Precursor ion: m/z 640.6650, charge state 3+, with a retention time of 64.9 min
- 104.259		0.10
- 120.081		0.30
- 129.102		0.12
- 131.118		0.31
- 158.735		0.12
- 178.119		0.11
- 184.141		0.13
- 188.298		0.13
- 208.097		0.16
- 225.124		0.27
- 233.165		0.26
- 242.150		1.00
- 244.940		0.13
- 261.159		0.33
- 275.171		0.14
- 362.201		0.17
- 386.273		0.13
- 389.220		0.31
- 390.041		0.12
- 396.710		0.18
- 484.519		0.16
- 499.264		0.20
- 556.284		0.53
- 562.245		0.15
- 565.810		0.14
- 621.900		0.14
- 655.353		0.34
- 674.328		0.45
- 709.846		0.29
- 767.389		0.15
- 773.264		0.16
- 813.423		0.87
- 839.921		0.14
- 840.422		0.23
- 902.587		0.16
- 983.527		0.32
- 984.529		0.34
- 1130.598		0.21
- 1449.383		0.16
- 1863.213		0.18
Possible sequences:
1. LQFLAGC(cam)FGLGTVGHTGGK, probability 99%
Mods: carbamidomethylation on C7; Chemical formula: C86H134N24O24S; Calculated mass: 1918.9724 Da; Mass error: +0.4 ppm; Matched intensity: 65%; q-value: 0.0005; Taxon: Homo sapiens; Precursor neutral mass: 1918.973 Da
Ion assignments:
immonium F	120.081
y1-H2O	129.102
b2-NH3	225.124
b2	242.150
y3	261.159
y4	362.201
b3	389.220
y5	499.264
y6	556.284
y7	655.353
y14^2	674.328
y15^2	709.846
y9	813.423
y17^2	839.921
y17^2 iso1	840.422
y11	983.527
y11 iso1	984.529
y12	1130.598

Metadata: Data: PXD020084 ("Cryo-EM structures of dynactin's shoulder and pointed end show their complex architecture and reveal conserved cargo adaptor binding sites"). The sample is from Homo sapiens. The sample: run type: fraction series; material: purified dynactin complex from brain; treatment: BS3 crosslinking; dose: 1.5 mM BS3; time: 2 hours crosslinking at 4 °C; extract: strong cation exchange crosslink enrichment; fraction: SCX fractions 16-17. Proteins were cut into peptides with trypsin. Measured on Orbitrap Fusion Lumos.